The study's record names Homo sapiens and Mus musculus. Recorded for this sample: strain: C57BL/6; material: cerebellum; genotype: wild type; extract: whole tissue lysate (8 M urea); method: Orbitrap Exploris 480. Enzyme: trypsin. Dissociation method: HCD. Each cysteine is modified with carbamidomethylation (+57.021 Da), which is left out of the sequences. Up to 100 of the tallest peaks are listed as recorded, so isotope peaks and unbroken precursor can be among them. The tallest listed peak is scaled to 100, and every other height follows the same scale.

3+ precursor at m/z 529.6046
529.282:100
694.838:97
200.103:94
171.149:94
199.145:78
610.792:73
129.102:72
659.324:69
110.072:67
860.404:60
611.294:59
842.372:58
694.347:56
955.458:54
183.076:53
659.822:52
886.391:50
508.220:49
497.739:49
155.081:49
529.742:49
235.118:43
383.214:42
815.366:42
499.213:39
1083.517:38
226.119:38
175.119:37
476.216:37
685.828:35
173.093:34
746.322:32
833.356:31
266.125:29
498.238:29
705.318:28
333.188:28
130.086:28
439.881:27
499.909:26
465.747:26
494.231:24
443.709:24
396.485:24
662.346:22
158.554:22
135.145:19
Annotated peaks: 175.12 (y1); 705.32 (y6); 842.37 (y7); 955.46 (y8); 1083.52 (y9); 610.79 (y10^2+); 659.32 (y11^2+); 439.88 (y11^3+); 694.84 (y12^2+); 199.15 (b2); 685.83 (y12-18^2+); 171.15 (a2); 110.07 (imm. H); 611.29 (y10^2+ isotope); 659.82 (y11^2+ isotope)
Best candidate: VVAPHQLHSEANER (high)
Modifications: none; Chemical formula: C67H107N23O22; Monoisotopic mass: 1585.7961 Da; Precursor error: -2.6 ppm; Explained intensity: 40%; Cleavages seen: 8 of 13; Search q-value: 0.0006; Protein match: Mitochondrial import inner membrane translocase subunit Tim29 (Timm29, Q8BGX2); Residues whose order the peaks leave open: S9-E13